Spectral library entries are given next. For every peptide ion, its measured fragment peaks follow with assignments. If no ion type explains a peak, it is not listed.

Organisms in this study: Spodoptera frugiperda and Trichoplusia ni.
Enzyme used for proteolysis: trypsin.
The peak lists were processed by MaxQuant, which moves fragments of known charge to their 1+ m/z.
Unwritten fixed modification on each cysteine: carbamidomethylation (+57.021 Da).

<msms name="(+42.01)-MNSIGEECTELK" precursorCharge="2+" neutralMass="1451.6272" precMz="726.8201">
<mz_array>129.1026 146.0636 147.1128 174.0583 260.1977 288.1021 347.1381 357.1230 375.1347 470.2074 650.3215 779.3714 908.4000 965.4247 1078.5117 1165.5361</mz_array>
<intensity_array>3.9 7.0 3.8 9.4 7.8 13.4 6.8 38.1 14.9 7.4 8.2 6.9 3.1 100.0 13.2 3.7</intensity_array>
<assignment>"y1-H2O" "a1" "y1" "b1" "y2" "b2" "a3" "b3-H2O" "b3" "b4-H2O" "y5" "y6" "y7" "y8" "y9" "y10"</assignment>
</msms>
Reliability: 99%

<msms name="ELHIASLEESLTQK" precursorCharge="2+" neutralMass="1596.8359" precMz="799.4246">
<mz_array>147.1125 157.1338 185.1284 215.1400 223.1557 230.1118 251.1508 257.1604 258.1446 362.1823 376.2180 380.1931 493.2804 546.2982 564.3151 576.3361 790.9216 834.4178 1034.5299 1091.5316 1105.5750 1218.6477 1355.7144</mz_array>
<intensity_array>6.1 29.4 19.3 4.5 12.6 5.2 19.3 5.4 6.0 37.0 17.3 100.0 16.9 4.2 13.0 4.7 4.7 5.1 21.0 5.0 88.8 30.7 29.7</intensity_array>
<assignment>"y1" "IA-CO internal" "IA internal" "a2" "LH-CO internal" "TQ internal" "LH internal" "y2-H2O" "y2-NH3" "b3-H2O" "y3" "b3" "b4" "b5-H2O" "b5" "y5" "precursor-NH3++" "y7" "y9" "b10-H2O" "y10" "y11" "y12"</assignment>
</msms>
Reliability: 99%

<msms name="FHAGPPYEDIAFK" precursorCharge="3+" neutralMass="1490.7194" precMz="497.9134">
<mz_array>120.0806 129.1026 136.0757 147.1129 201.1230 229.1184 285.1311 294.1812 300.1561 365.2202 408.1408 413.1935 478.3044 482.2523 510.2464 593.3311 607.3003 704.3661 722.3726 770.3671 885.4389 982.4924</mz_array>
<intensity_array>5.0 4.7 18.7 12.3 5.2 8.5 6.5 22.4 5.1 22.8 4.3 43.8 8.9 6.4 100.0 17.7 29.6 5.2 45.7 9.5 27.5 9.8</intensity_array>
<assignment>"imm(F)" "y1-H2O" "imm(Y)" "y1" "DI-CO internal" "DI internal" "b2" "y2" "DIA internal" "y3" "YED internal" "b4" "y4" "a5" "b5" "y5" "b6" "y6-H2O" "y6" "b7" "y7" "y8"</assignment>
</msms>
Reliability: 99%